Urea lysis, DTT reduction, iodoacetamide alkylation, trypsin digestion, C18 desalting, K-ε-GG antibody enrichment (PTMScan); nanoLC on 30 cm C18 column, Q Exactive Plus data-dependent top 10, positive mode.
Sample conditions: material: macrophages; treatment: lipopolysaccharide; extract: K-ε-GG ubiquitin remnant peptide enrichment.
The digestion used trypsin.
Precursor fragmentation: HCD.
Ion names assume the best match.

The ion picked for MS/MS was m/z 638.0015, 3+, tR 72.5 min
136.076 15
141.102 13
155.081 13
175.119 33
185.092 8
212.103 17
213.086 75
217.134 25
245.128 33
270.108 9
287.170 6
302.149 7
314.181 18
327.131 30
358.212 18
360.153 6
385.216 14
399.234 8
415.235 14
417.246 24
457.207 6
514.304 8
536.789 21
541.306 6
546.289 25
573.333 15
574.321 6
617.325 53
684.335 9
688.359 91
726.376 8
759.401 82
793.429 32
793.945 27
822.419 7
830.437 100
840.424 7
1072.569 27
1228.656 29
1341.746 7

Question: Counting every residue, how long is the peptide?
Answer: It contains 18 residues.

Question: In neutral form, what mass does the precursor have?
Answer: It is 1910.983 Da, since (m/z − 1.00728) × 3 gives that value.

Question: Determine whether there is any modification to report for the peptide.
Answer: Yes, specifically a diglycine remnant of ubiquitin on K10.

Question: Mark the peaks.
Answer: y1 +R = 175.12; y3 +LE = 417.25; y4 +E = 546.29; y5 +A = 617.33; y6 +A = 688.36; y7 +A = 759.40; y8 +A = 830.44; y9 +K[+114.0429] = 1072.57; y9++ = 536.79; y11 +GV = 1228.66; y12 +L = 1341.75; y14++ +PF = 793.43; b3 +GGP = 212.10; b4 +D = 327.13; b7 +PFL = 684.34; b9 +GV = 840.42; y3-H2O = 399.23; b9-H2O = 822.42; internal-GP = 155.08; internal-PD-CO = 185.09; internal-PD = 213.09; internal-PF-CO = 217.13; internal-PF = 245.13; internal-GPD = 270.11; internal-K[+114.0429]A = 314.18; internal-PFL = 358.21; internal-DPF = 360.15; internal-K[+114.0429]AA = 385.22; internal-PFLG = 415.24; internal-PDPF = 457.21; internal-PFLGV = 514.30

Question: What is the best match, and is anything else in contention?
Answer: GGPDPFLGVK[+114.0429]AAAAELER, confident, 99%

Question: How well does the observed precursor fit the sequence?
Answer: Computed m/z 638.0023, giving -1.2 ppm error.

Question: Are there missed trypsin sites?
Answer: There are none.